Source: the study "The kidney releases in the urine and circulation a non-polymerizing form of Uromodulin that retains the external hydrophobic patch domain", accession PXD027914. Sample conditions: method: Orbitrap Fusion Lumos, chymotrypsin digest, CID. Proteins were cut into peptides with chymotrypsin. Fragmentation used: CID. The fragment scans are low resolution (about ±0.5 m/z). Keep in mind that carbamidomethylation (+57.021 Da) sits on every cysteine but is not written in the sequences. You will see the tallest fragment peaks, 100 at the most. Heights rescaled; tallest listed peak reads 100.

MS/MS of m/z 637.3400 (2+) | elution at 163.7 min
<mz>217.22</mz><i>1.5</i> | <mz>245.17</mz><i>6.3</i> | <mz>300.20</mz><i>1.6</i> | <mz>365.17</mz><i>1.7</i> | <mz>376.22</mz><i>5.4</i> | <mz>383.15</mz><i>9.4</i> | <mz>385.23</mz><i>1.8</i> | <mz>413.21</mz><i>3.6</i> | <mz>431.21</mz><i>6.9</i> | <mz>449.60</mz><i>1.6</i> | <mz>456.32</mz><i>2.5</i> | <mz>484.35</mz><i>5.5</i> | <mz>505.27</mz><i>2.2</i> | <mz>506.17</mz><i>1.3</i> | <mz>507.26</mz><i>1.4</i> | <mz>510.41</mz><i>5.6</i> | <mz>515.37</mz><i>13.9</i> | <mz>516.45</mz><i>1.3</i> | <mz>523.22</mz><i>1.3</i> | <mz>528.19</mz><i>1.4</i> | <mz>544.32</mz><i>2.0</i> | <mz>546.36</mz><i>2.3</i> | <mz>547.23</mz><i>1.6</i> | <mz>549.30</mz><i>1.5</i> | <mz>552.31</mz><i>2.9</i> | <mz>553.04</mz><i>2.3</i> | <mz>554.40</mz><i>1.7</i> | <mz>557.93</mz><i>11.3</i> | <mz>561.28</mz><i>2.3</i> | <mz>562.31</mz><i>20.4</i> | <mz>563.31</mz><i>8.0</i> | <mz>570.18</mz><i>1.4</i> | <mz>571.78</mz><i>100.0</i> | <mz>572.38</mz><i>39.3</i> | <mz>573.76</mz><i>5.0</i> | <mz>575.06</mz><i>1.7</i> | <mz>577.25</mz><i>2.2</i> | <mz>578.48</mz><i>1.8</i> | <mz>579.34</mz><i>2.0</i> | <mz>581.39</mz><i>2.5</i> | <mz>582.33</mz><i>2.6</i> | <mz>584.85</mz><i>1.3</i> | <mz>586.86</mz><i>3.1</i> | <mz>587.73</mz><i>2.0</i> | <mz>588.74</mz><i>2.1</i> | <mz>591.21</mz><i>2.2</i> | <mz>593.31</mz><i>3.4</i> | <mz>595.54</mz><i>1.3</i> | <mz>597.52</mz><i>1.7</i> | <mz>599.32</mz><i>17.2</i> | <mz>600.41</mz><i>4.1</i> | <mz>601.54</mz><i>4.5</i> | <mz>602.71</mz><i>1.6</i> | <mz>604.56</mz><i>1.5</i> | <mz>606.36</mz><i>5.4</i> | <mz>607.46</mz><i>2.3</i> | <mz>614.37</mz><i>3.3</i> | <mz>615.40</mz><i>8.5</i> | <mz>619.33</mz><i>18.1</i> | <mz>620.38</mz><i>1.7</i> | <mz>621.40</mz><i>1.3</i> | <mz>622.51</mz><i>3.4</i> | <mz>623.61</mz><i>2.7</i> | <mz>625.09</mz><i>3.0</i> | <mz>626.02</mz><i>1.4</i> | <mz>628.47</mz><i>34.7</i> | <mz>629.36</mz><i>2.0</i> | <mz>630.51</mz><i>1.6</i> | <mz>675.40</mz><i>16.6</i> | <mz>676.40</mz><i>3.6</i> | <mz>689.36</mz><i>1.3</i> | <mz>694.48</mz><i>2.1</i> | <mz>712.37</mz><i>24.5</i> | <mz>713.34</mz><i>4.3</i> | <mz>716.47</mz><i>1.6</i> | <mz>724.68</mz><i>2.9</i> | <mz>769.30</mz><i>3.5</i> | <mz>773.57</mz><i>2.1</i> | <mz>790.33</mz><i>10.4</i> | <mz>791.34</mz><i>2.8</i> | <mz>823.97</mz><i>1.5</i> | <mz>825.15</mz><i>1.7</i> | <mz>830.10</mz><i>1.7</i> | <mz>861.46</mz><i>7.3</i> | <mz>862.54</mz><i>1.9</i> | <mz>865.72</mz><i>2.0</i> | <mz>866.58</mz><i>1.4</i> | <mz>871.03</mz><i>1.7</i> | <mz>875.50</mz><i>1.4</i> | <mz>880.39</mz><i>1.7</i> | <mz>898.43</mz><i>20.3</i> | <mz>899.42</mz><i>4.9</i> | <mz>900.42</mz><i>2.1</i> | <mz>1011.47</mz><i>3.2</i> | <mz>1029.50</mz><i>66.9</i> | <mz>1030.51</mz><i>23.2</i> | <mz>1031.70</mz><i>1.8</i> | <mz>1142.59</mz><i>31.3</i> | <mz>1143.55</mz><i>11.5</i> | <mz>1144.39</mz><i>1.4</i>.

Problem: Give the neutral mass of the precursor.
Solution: It is 1272.665 Da, since (m/z − 1.00728) × 2 gives that value.

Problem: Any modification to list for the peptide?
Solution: No, there is none to report.

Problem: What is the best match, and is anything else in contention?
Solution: IEGIADLGEMIL
Certainty: very strong

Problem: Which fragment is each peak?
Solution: 245.17 y2, 376.22 y3, 505.27 y4, 562.31 y5, 675.40 y6, 790.33 y7, 861.46 y8, 413.21 b4, 484.35 b5, 599.32 b6, 712.37 b7, 769.30 b8, 898.43 b9, 1029.50 b10, 1142.59 b11, 581.39 b6-H2O, 694.48 b7-H2O, 1011.47 b10-H2O, 456.32 a5, 628.47 precursor-H2O(2+), 563.31 y5 isotope, 600.41 b6 isotope, 676.40 y6 isotope, 713.34 b7 isotope, 791.34 y7 isotope, 862.54 y8 isotope, 899.42 b9 isotope, 1030.51 b10 isotope, 1143.55 b11 isotope

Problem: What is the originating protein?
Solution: Glutathione S-transferase A1 (GSTA1, P08263), residues 96 to 107; number of other genes with the same peptide: 1.

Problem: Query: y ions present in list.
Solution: y2, y3, y4, y5, y6, y7 and y8.

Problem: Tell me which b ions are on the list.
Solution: b4, b5, b6, b7, b8, b9, b10 and b11.